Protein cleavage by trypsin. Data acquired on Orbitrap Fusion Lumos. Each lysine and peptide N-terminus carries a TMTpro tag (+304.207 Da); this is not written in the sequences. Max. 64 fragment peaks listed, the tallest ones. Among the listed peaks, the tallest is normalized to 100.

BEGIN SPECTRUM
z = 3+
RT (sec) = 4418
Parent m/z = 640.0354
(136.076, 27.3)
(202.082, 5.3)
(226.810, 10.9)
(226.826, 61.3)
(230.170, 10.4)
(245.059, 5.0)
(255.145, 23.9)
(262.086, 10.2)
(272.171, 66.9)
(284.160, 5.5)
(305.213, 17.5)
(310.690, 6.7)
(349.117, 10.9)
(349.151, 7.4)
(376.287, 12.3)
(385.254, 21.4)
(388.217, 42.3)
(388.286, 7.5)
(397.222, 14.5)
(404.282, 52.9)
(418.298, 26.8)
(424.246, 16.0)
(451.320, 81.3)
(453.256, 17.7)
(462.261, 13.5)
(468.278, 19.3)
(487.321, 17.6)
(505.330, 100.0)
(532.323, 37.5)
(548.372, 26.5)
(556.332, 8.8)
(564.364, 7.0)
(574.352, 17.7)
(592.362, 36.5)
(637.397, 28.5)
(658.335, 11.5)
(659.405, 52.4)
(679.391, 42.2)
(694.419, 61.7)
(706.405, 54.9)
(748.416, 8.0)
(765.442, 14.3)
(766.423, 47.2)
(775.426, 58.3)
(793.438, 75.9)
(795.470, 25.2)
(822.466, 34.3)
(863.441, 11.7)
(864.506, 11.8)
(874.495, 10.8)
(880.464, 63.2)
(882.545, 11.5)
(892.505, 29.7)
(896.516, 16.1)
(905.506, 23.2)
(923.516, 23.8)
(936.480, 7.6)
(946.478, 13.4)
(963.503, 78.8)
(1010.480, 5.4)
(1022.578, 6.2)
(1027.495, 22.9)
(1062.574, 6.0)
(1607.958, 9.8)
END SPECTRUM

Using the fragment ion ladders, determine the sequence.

Precursor record: m/z 640.0354 | charge 3+ | neutral mass 1917.084 Da.

y ladder, read from the C-terminal end, beginning with water plus a proton (19.018):
y1 451.320: +432.302 = K(+304.21)
y2 637.397: +186.077 = W
y3 694.419: +57.022 = G
y4 795.470: +101.051 = T
y5 896.516: +101.046 = T
From the last y ion up to MH+: 1021.58 = an unassigned stretch

Series: b; read from: N-terminus; start: a proton (1.007):
b1 418.298: +417.291 = L/I with the terminal +304.21
b2 505.330: +87.032 = S
b4 659.405: +154.075 = possibly G + P
b5 822.466: +163.061 = Y
b6 923.516: +101.050 = T
b7 1022.578: +99.062 = V

Reading, N- to C-terminus: LS[154.075]YTVTTGWK (unresolved stretches are given as masses). L is written for L/I.

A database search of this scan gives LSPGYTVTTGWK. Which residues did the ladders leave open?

154.075: PG, 154.074 by calculation
Peptide mass: 1917.086 Da (calculated).

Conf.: firm, 99%
Labelled peaks:
m/z 136.076: Imm-Y
m/z 305.213: tag ion
m/z 310.690: y(2)-NH3^2
m/z 418.298: b(1)
m/z 451.320: y(1)
m/z 487.321: b(2)-H2O
m/z 505.330: b(2)
m/z 637.397: y(2)
m/z 659.405: b(4)
m/z 694.419: y(3)
m/z 795.470: y(4)
m/z 822.466: b(5)
m/z 896.516: y(5)
m/z 905.506: b(6)-H2O
m/z 923.516: b(6)
m/z 1022.578: b(7)